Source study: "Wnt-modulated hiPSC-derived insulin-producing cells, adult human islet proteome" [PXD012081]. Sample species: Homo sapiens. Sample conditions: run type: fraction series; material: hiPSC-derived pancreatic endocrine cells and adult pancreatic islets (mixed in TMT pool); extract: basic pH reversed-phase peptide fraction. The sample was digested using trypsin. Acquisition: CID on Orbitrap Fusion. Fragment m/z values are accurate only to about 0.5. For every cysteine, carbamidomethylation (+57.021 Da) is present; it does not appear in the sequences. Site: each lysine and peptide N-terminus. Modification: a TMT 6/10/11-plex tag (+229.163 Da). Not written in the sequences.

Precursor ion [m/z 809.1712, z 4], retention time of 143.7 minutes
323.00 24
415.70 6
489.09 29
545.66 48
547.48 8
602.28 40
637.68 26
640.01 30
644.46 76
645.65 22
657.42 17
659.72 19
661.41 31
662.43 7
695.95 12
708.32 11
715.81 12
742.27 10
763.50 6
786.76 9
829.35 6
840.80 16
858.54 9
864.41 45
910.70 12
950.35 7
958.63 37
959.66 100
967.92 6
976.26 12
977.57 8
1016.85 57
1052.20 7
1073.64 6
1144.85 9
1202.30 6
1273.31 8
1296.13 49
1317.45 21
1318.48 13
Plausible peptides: {"ASCLPAM(+15.99)LLDPPPGSHVIDACAAPGNK": "90%"}
Modified residues: oxidation on M7
Chemical formula: C134[13C]8H231N35[15N]2O42S3
Bonds covered: 11 of 26
Taxon: Homo sapiens
Precursor neutral mass: 3232.656 Da
Assigned peaks:
644.46  y4
1016.85  y18++
1296.13  b23++
545.66  b8++
958.63  b7-H2O or y17++
661.41  b4
640.01  y17+++
489.09  b7++
323.00  y4++
645.65  y4 iso1
715.81  y19+++ or y5
910.70  y16++
1144.85  b20++
786.76  y6
858.54  y23+++
547.48  y3
662.43  b4 iso1
829.35  b6